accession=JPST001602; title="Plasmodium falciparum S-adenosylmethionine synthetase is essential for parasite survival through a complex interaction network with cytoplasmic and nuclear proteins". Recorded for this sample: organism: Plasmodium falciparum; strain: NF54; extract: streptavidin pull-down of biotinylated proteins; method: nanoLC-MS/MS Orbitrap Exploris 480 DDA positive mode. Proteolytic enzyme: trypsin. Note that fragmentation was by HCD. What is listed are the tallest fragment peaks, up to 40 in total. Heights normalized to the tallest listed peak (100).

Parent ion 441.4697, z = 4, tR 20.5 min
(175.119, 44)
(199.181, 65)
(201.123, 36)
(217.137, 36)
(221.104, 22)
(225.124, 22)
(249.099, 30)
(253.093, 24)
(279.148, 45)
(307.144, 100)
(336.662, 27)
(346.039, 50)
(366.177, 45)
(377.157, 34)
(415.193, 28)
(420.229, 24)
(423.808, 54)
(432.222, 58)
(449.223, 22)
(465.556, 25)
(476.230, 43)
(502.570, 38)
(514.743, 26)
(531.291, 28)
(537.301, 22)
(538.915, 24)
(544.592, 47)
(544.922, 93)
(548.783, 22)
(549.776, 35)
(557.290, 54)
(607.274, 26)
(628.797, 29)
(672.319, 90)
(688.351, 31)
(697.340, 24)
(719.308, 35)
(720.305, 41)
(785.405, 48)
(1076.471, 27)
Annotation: b(2)-NH3+ at 225.124 | y(4)++ at 279.148 | y(2)+ at 307.144 | y(5)++ at 336.662 | int HVE at 366.177 | y(3)+ at 420.229 | y(8)++ at 514.743 | y(4)+ at 557.290 | y(10)++ at 628.797 | y(5)+ at 672.319 | y(11)++ at 697.340 | y(6)+ at 785.405
Candidate sequences:
1) LQQHVENELDHIC(cam)K (confidence 0.99)
Modifications: carbamidomethylation on C13 | Chemical formula: C74H119N23O25S | Monoisotopic mass: 1761.8468 Da | Error: +1.6 ppm | Order taken from the database: L1-Q3, V5-E6, N7-E8, C13-K14